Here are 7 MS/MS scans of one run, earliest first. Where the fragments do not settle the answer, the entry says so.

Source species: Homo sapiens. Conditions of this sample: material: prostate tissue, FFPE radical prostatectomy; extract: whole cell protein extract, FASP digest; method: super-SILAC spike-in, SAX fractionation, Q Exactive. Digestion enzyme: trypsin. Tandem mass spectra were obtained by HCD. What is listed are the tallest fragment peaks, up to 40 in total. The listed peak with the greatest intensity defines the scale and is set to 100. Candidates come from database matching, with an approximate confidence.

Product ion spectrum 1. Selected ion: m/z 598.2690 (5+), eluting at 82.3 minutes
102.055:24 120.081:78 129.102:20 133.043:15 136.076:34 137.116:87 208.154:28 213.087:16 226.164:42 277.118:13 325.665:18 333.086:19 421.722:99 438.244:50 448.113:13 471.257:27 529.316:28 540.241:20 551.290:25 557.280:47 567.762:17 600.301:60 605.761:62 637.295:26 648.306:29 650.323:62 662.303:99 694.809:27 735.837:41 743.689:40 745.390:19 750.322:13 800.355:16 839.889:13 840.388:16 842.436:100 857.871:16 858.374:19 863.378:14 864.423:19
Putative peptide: YKDSAQRDDMIFEDC[Carbamidomethyl]GDVPSEPKER
Match probability: 90%
Alternative assignments: -
Order taken from the database: Y1-D9, G16-D17, S20-R25
Fragment ions:
745.390  y6
842.436  y7
421.722  y7^2
471.257  y8^2
557.280  y10^2
637.295  y11^2
694.809  y12^2
540.241  b9^2
605.761  b10^2
662.303  b11^2
735.837  b12^2
800.355  b13^2
857.871  b14^2
750.322  y13-H2O^2
277.118  internal FE
333.086  internal DC[Carbamidomethyl]G
448.113  internal DC[Carbamidomethyl]GD
102.055  imm(E)
120.081  imm(F)
133.043  imm(C(cam))
136.076  imm(Y)
858.374  b14^2 iso1

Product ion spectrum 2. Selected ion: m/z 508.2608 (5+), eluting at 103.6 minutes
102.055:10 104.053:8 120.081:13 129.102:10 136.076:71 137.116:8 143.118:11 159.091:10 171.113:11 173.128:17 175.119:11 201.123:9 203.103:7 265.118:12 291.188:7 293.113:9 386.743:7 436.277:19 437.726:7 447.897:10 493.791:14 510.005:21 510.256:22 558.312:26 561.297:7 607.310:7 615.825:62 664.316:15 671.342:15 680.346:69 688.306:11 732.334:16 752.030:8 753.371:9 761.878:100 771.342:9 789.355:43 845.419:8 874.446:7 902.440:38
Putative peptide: LGLMRDDTIYEDEDVKEAIRR
Match probability: 99%
Alternative assignments: -
Order taken from the database: L1-G2, M4-T8, K16-R20
Fragment ions:
175.119  y1
386.743  y6^2
436.277  y7^2
291.188  y7^3
493.791  y8^2
558.312  y9^2
615.825  y10^2
680.346  y11^2
761.878  y12^2
752.030  y18^3
171.113  b2
902.440  b8
607.310  y10-NH3^2
671.342  y11-H2O^2
753.371  y12-NH3^2
143.118  a2
874.446  a8
265.118  internal YE-CO
293.113  internal YE
102.055  imm(E)
104.053  imm(M)
136.076  imm(Y)

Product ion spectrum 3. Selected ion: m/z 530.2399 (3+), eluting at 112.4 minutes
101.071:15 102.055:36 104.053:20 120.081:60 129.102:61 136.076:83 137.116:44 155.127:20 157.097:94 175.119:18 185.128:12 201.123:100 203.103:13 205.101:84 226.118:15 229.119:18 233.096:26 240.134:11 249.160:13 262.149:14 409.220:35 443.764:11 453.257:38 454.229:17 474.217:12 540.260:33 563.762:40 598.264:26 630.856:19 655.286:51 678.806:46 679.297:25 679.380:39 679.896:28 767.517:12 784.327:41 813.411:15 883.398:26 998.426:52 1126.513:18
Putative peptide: TMTQ[Deamidated]KDVEDMFSR
Match probability: 99%
Alternative assignments: -
Order taken from the database: T1-M2, T3-Q4
Fragment ions:
175.119  y1
262.149  y2
409.220  y3
540.260  y4
655.286  y5
784.327  y6
883.398  y7
998.426  y8
1126.513  y9
563.762  y9^2
678.806  y11^2
233.096  b2
205.101  a2
201.123  internal VE-CO
229.119  internal VE
474.217  internal TQ[Deamidated]KD
102.055  imm(E)
104.053  imm(M)
120.081  imm(F)

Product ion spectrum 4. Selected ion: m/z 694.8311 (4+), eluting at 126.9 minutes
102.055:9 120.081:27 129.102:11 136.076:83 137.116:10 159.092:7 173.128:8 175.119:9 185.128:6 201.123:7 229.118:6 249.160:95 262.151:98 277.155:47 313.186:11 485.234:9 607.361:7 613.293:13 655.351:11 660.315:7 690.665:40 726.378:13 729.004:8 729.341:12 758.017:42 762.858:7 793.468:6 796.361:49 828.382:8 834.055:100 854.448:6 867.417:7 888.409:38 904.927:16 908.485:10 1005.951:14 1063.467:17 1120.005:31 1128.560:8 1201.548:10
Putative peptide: IYIDSNN[Deamidated]NPERFLRENPYYDSR
Match probability: 25%
Alternative assignments: IYIDSN[Deamidated]NNPERFLRENPYYDSR, probability 20%; IYIDSNNN[Deamidated]PERFLRENPYYDSR, probability 20%; IYIDSNNNPERFLREN[Deamidated]PYYDSR, probability 15%
Fragment ions (first sequence):
175.119  y1
262.151  y2
729.004  y17^3
758.017  y18^3
796.361  y19^3
834.055  y20^3
888.409  y21^3
277.155  b2
249.160  a2
201.123  internal ID-CO
229.118  internal ID
102.055  imm(E)
120.081  imm(F)
136.076  imm(Y)
729.341  y17^3 iso1

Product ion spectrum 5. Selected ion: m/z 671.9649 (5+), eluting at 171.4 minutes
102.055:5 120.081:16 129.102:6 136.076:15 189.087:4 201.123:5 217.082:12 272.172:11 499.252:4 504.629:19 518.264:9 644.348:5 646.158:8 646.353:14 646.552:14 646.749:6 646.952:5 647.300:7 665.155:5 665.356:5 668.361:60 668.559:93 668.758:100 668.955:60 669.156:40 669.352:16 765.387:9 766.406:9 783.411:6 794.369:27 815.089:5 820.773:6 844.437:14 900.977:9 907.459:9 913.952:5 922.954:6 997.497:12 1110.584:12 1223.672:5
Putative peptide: EPTRVAELYEEELRELRRQVEVLTNQR
Match probability: 60%
Alternative assignments: -
Fragment ions:
518.264  y4
504.629  y12^3
766.406  y18^3
820.773  y19^3
783.411  b7
922.954  b15^2
765.387  b7-H2O
913.952  b15-H2O^2
102.055  a1
668.361  parent-H2O^5
668.559  parent-NH3^5
136.076  imm(Y)
668.758  parent-NH3^5 iso1
668.955  parent-NH3^5 iso2
669.156  parent-NH3^5 iso3

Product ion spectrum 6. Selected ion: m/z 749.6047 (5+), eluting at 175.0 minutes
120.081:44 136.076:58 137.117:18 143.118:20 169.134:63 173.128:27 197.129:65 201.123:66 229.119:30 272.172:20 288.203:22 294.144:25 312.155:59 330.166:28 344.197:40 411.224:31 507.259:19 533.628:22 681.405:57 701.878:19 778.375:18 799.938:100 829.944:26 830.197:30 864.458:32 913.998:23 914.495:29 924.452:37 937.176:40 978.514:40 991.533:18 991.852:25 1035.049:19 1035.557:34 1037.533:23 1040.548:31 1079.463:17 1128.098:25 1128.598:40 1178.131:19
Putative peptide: EVTVPVFYPTEKVWLEVEPVGMLKEGDRVEIR
Match probability: 90%
Alternative assignments: -
Order taken from the database: E1-V2, V4-V6, P9-V13, P19-V20, G21-E30, I31-R32
Fragment ions:
288.203  y2
701.878  y12^2
799.938  y14^2
533.628  y14^3
864.458  y15^2
913.998  y16^2
978.514  y17^2
1035.049  y18^2
1128.098  y19^2
937.176  y24^3
991.533  y25^3
1040.548  y26^3
229.119  b2
330.166  b3
312.155  b3-H2O
411.224  b4-H2O
201.123  a2
169.134  internal VP-CO
197.129  internal VP
344.197  internal PVF
507.259  internal PVFY
120.081  imm(F)
136.076  imm(Y)
914.495  y16^2 iso1
1035.557  y18^2 iso1
1128.598  y19^2 iso1

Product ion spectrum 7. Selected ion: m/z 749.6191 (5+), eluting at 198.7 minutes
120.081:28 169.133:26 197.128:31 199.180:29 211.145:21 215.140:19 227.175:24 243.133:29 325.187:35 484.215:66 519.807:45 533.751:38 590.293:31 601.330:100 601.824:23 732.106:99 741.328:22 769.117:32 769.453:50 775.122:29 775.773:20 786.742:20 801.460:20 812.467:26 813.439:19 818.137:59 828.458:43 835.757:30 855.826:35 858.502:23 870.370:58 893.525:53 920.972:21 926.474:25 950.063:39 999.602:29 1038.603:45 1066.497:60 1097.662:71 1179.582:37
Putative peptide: AWRDPDEPVLLEEPVVLALAEKYGRSPAQILLR
Match probability: 90%
Alternative assignments: -
Order taken from the database: A1-D6, P14-V15, A18-L19, A20-R33
Fragment ions:
801.460  y14^2
893.525  y16^2
950.063  y17^2
999.602  y18^2
1097.662  y20^2
732.106  y20^3
775.122  y21^3
818.137  y22^3
855.826  y23^3
741.328  b6
870.370  b7
484.215  b8^2
1066.497  b9
533.751  b9^2
1179.582  b10
590.293  b10^2
169.133  internal PV-CO
197.128  internal PV
199.180  internal LL-CO
215.140  internal LE-CO
227.175  internal LL
243.133  internal LE